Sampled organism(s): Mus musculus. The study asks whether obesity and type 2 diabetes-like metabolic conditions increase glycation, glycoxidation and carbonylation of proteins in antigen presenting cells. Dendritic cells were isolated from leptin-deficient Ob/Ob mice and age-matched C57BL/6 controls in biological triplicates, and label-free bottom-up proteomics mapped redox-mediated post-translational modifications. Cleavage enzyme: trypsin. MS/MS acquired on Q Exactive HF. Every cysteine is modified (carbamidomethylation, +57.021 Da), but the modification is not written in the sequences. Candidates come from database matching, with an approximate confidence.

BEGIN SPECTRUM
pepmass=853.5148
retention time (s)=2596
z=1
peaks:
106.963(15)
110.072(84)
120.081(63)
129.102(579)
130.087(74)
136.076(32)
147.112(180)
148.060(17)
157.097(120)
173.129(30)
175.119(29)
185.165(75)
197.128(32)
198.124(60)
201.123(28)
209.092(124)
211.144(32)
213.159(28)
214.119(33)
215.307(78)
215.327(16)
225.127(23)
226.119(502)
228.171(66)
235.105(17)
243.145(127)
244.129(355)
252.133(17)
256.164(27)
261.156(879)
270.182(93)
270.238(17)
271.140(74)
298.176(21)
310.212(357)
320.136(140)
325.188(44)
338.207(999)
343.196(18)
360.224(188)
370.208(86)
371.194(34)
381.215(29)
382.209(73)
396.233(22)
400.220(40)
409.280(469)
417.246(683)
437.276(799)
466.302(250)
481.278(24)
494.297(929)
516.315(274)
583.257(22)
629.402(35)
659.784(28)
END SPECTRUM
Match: (pyro)-QLIVGVNK [fairly confident]
Error: +0.7 ppm; Explained intensity: 77%; Observed mass: 852.508 Da
Fragment assignments:
129.10: y(1)-18
147.11: y(1)
157.10: int(VG)
185.17: int(IV-28)
197.13: a(2)
213.16: int(IV)
214.12: int(VN)
243.15: y(2)-18
256.16: int(VGV)
261.16: y(2)
270.18: int(IVG)
271.14: int(GVN)
310.21: a(3)
338.21: b(3)
360.22: y(3)
370.21: int(VGVN)
400.22: y(4)-17
409.28: a(4)
417.25: y(4)
437.28: b(4)
466.30: a(5)
494.30: b(5)
516.32: y(5)
629.40: y(6)